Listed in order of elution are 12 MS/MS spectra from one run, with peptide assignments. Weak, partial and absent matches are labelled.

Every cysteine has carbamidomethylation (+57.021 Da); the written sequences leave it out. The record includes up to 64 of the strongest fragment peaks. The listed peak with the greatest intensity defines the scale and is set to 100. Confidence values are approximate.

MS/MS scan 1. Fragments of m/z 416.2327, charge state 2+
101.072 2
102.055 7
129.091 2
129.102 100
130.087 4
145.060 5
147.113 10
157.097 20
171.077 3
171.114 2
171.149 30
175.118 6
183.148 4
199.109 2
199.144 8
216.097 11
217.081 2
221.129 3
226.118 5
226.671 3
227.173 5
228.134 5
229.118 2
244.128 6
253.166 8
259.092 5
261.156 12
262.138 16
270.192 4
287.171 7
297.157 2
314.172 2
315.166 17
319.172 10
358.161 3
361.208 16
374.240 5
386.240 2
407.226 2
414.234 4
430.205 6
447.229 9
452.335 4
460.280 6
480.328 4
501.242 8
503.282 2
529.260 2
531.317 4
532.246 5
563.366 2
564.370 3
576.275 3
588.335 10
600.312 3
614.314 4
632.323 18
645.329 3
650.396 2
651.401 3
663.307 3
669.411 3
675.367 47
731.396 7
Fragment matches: 147.113: y1; 262.138: y2; 361.208: y3; 460.280: y4; 531.317: y5; 588.335: y6; 675.367: y7; 157.097: b2; 244.128: b3; 130.087: y1-17; 226.118: b3-18; 129.102: a2; 407.226: parent-18(2+); 145.060: internal SG; 171.114: internal AV; 171.149: internal VV-28; 199.144: internal VV; 216.097: internal SGA; 228.134: internal GAV; 314.172: internal VVD; 315.166: internal VSGA
Leading candidate: GVSGAVVDK (prob. 99%)

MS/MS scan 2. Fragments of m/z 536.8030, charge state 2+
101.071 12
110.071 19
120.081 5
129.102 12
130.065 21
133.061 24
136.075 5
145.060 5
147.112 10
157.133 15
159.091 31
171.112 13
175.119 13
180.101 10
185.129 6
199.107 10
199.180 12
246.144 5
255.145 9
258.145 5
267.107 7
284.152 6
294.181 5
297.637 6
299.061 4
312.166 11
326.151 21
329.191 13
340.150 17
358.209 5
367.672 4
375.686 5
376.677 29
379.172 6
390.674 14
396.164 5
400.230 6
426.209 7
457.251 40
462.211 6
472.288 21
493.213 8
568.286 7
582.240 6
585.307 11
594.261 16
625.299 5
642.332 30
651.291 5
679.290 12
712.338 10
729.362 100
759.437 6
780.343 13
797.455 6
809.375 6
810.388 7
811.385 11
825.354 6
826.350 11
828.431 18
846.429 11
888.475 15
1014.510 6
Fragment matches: 147.112: y1; 759.437: y6; 888.475: y7; 185.129: b2; 797.455: b7; 129.102: y1-18; 258.145: y2-18; 157.133: a2
Leading candidate: ALEVIRDEK (prob. 65%) / none of these (prob. 35%)

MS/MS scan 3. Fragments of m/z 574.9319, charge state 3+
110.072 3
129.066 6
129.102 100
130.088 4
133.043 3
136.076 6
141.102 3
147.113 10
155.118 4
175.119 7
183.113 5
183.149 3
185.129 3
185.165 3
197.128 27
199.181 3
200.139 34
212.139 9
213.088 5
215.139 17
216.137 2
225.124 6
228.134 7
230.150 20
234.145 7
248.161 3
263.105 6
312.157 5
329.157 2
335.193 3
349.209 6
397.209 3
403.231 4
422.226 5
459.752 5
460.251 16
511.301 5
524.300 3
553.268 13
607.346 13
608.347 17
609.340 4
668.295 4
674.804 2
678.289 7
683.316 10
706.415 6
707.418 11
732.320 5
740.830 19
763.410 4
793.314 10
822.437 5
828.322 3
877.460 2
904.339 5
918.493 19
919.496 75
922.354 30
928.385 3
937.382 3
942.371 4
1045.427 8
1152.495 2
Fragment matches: 147.113: y1; 234.145: y2; 335.193: y3; 422.226: y4; 553.268: y5; 668.295: y6; 828.322: y7; 942.371: y8; 1152.495: y10; 683.316: y12(2+); 740.830: y13(2+); 129.102: y1-18; 130.088: y1-17; 216.137: y2-18; 674.804: y12-17(2+); 732.320: y13-17(2+); 225.124: b2-18; 763.410: b7-18; 877.460: b8-18; 215.139: a2; 133.043: imm(C(cam))
Leading candidate: EIDGRPINCDMSTSK (prob. 99%)

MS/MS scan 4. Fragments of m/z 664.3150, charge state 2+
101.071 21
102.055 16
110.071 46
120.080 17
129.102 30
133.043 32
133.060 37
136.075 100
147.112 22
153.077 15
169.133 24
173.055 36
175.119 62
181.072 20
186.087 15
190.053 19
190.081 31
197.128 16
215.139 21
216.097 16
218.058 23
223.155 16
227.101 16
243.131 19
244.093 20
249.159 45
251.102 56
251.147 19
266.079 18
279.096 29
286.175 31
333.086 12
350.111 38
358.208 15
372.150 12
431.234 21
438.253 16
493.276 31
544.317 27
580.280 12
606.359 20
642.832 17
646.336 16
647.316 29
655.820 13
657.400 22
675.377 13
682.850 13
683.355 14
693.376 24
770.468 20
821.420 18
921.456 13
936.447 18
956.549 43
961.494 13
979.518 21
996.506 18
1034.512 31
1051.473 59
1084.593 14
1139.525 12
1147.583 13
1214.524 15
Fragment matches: 175.119: y1; 580.280: y4; 821.420: y6; 936.447: y7; 1051.473: y8; 249.159: a2; 101.071: imm(Q); 136.075: imm(Y)
Leading candidate: IYDDQLQNYR (prob. 95%)

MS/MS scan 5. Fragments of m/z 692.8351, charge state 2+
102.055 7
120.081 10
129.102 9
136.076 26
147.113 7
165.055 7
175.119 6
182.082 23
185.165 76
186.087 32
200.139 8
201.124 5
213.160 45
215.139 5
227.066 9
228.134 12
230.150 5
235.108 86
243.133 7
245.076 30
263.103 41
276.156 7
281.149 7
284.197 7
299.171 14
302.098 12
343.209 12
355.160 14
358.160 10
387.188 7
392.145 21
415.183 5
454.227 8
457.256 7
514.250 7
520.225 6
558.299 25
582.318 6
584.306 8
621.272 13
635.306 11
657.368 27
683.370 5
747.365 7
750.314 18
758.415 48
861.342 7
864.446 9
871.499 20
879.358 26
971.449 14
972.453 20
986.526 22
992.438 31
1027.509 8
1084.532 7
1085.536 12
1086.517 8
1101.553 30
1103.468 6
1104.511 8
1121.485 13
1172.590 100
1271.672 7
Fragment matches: 182.082: y1; 281.149: y2; 635.306: y5; 864.446: y7; 1027.509: y8; 514.250: y8(2+); 245.076: b2; 358.160: b3; 1104.511: b9; 227.066: b2-18; 1086.517: b9-18; 102.055: a1; 136.076: imm(Y)
Leading candidate: EDLYTKPEQVY (prob. 85%) / none of these (prob. 15%)

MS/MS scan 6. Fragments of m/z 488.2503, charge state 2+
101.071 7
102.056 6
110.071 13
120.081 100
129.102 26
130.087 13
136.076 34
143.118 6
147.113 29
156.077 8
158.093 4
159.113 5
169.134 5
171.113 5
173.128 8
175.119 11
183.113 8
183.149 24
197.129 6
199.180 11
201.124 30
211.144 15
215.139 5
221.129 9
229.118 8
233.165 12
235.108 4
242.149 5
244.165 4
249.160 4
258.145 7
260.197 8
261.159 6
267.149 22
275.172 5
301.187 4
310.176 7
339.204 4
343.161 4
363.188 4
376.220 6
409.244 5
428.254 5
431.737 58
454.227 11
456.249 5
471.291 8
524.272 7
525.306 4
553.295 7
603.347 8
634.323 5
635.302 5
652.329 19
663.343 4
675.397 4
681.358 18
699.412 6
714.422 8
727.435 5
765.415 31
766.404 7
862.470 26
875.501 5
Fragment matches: 147.113: y1; 275.172: y2; 376.220: y3; 681.358: y6; 129.102: y1-18; 130.087: y1-17; 258.145: y2-17; 663.343: y6-18; 267.149: a2; 101.071: imm(Q); 120.081: imm(F)
Leading candidate: FFSFATQK (prob. 70%) / none of these (prob. 30%)

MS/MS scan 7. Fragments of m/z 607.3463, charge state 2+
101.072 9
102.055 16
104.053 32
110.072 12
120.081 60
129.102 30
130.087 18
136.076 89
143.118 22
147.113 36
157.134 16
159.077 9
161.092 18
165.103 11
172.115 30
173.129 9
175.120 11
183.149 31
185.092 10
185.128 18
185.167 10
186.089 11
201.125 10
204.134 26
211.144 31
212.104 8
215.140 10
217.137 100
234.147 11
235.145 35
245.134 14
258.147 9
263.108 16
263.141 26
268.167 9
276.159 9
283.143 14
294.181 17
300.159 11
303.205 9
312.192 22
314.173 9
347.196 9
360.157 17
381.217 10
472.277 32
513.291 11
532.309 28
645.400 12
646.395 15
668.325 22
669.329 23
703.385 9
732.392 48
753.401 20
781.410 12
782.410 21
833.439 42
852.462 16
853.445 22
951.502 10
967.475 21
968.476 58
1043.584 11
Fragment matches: 147.113: y1; 276.159: y2; 472.277: y4; 732.392: y6; 833.439: y7; 1043.584: y9; 268.167: b3; 129.102: y1-18; 130.087: y1-17; 258.147: y2-18; 513.291: y9-18(2+); 143.118: a2; 294.181: internal PLT-18; 312.192: internal PLT; 102.055: imm(E); 136.076: imm(Y)
Leading candidate: GLPLTPYPVEK (prob. 99%)

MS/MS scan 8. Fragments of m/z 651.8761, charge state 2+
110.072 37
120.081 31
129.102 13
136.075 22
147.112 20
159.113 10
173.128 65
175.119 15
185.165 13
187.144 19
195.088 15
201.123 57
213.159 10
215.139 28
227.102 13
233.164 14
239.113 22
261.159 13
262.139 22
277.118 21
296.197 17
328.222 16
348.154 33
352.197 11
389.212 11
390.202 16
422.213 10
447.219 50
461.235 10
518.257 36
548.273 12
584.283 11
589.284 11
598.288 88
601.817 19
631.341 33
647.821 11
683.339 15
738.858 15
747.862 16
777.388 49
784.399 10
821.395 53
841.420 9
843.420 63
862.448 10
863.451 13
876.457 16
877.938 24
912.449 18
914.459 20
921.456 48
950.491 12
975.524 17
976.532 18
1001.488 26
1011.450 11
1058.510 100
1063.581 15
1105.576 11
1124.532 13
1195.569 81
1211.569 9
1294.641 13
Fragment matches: 147.112: y1; 777.388: y7; 876.457: y8; 975.524: y9; 215.139: b2; 328.222: b3; 129.102: y1-18; 187.144: a2; 120.081: imm(F); 976.532: y9 iso1
Leading candidate: TLIVVPFNQGSK (prob. 75%) / none of these (prob. 25%)

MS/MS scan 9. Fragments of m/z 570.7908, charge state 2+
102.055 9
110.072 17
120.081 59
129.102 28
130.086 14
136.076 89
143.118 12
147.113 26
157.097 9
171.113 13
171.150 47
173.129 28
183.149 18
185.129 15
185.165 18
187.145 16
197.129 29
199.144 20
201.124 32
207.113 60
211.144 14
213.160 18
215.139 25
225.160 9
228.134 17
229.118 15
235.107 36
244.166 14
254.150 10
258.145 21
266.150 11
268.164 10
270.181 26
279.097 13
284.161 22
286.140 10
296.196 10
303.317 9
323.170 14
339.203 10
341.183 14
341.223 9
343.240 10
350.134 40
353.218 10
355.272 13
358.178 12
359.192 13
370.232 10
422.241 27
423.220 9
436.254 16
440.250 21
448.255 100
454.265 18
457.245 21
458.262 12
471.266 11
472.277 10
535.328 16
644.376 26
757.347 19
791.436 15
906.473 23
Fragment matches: 147.113: y1; 448.255: y4; 644.376: y6; 906.473: y8; 235.107: b2; 350.134: b3; 129.102: y1-18; 130.086: y1-17; 207.113: a2; 254.150: internal VPG; 120.081: imm(F); 136.076: imm(Y)
Leading candidate: AYDFPVPGFK (prob. 98%)

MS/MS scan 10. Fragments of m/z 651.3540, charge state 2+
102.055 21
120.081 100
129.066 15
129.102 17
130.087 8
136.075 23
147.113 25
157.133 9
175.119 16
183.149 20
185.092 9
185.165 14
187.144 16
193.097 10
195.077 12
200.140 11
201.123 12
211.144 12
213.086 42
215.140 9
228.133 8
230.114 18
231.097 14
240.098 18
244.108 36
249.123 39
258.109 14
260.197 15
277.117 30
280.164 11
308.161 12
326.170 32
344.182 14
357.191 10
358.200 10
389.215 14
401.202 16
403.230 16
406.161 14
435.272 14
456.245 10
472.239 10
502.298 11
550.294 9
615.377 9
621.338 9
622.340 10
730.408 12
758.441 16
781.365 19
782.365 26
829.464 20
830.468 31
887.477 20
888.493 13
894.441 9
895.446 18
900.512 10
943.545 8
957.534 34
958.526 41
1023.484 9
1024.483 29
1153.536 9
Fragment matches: 147.113: y1; 403.230: y4; 758.441: y7; 887.477: y8; 958.526: y9; 231.097: b2; 344.182: b3; 129.102: y1-18; 130.087: y1-17; 200.140: y2-18; 201.123: y2-17; 213.086: b2-18; 326.170: b3-18; 102.055: a1
Leading candidate: ETLAEELINAAK (prob. 99%)

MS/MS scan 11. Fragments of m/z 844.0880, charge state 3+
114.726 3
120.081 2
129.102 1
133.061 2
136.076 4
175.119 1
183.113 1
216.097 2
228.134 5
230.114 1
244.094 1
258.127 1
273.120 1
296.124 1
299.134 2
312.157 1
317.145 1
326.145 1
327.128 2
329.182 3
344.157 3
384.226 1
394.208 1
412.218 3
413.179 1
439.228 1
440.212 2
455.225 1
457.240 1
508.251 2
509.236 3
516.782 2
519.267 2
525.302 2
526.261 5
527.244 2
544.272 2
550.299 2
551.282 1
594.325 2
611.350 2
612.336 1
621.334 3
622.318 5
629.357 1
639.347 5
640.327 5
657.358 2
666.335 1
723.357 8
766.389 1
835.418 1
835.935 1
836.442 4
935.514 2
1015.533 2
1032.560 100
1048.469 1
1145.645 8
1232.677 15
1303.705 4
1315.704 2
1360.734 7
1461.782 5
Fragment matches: 133.061: y1; 296.124: y2; 766.389: b7; 1461.782: b14; 120.081: imm(F); 136.076: imm(Y)
Leading candidate: APEALFHPSVLGLESAGIDQTTYN (prob. 60%) / none of these (prob. 40%)

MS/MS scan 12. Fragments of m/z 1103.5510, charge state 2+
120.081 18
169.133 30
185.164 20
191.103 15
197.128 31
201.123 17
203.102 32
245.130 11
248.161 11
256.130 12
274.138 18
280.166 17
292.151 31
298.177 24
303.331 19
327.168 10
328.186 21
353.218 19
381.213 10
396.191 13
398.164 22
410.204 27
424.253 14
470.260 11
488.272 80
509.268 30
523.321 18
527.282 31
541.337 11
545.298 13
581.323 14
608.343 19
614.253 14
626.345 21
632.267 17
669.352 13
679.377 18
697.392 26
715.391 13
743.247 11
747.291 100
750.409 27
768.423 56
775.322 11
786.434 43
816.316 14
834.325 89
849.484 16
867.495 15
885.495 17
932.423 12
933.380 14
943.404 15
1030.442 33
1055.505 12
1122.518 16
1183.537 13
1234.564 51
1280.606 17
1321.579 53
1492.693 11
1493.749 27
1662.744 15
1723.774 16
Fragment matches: 191.103: y2; 292.151: y3; 488.272: y5; 1234.564: y13; 1321.579: y14; 545.298: b6; 715.391: b8; 786.434: b9; 885.495: b10; 274.138: y3-18; 470.260: y5-18; 327.168: b4-18; 527.282: b6-18; 626.345: b7-18; 697.392: b8-18; 768.423: b9-18; 867.495: b10-18; 256.130: internal SPA; 280.166: internal PVT-18; 298.177: internal PVT; 120.081: imm(F)
Leading candidate: TGSVSIVAAVSPAGGDFSDPVTTA (prob. 90%)

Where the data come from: The sample was digested using trypsin. The experiment used HCD for fragmentation.